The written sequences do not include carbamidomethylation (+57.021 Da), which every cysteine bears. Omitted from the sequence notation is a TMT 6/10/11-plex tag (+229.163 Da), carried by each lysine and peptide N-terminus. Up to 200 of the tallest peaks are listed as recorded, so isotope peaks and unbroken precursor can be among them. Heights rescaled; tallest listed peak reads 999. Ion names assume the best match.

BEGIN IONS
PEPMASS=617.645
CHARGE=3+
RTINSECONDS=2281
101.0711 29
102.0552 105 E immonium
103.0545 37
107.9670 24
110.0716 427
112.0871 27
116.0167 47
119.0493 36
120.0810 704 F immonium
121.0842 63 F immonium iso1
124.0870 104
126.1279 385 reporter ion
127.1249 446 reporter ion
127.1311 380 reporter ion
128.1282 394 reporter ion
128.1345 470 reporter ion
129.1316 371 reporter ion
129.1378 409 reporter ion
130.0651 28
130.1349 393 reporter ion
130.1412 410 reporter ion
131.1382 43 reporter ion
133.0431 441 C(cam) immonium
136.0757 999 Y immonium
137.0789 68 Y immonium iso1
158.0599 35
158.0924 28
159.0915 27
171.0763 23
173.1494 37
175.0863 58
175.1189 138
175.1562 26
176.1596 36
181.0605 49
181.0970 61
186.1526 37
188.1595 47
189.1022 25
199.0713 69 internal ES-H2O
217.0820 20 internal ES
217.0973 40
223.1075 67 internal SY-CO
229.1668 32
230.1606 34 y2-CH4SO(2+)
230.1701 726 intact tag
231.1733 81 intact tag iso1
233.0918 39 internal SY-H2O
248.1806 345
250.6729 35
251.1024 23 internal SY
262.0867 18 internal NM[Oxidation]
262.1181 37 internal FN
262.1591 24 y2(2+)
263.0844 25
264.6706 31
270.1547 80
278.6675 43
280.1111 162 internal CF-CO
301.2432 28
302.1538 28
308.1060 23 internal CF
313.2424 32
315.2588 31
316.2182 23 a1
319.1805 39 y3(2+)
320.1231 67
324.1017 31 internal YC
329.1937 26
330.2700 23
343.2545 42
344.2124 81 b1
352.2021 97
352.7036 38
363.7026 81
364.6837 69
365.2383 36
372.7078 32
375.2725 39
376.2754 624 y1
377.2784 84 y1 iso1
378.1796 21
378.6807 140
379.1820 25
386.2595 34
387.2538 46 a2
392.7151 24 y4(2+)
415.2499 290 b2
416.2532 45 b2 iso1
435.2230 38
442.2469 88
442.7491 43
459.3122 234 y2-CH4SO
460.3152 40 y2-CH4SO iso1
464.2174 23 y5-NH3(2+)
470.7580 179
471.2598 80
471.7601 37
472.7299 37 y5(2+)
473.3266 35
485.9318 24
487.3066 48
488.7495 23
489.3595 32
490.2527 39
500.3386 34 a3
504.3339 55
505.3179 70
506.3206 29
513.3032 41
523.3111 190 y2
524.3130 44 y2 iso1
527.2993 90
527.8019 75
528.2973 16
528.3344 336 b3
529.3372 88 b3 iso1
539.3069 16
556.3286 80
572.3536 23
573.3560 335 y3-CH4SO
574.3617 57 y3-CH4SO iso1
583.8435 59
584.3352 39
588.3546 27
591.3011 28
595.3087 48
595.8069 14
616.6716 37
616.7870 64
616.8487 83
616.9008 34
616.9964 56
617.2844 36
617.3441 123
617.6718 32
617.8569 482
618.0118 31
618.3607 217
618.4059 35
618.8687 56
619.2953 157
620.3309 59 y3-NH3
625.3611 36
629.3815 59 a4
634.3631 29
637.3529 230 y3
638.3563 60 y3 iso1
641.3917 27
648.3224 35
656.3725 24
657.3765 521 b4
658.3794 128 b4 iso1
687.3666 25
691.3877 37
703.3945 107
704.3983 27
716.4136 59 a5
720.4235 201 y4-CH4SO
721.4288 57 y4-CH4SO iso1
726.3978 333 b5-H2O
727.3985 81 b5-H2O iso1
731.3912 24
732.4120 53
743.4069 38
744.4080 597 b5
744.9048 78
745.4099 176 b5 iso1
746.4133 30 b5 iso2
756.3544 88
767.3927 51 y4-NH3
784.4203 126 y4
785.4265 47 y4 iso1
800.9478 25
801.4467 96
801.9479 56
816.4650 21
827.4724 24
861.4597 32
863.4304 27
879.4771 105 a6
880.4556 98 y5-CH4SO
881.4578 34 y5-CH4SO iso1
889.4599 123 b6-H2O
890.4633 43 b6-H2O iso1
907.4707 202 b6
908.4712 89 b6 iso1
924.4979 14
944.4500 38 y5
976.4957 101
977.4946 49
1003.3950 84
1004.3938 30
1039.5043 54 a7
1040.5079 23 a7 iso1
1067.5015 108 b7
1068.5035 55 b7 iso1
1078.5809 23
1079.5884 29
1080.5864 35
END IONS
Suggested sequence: NALESYCFNM[Oxidation]K 0.99
Mods: oxidation on M10
Elemental formula: C75[13C]8H129N17[15N]2O24S2
Calculated monoisotopic mass: 1849.9108 Da
Explained intensity: 66%
Bonds covered: 10 of 10
Source protein: Heat shock 70 kDa protein cognate 4 (HSP70, B5AMI7)
Position in protein: 540-550
Observed mass: 1849.913 Da

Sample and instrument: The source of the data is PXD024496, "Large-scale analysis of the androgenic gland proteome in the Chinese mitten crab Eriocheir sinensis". Sample source (organism): Eriocheir sinensis. The sample: material: androgenic gland. Proteins were cut into peptides with trypsin. Mass spectrometer: Q Exactive HF. Fragmentation method: HCD.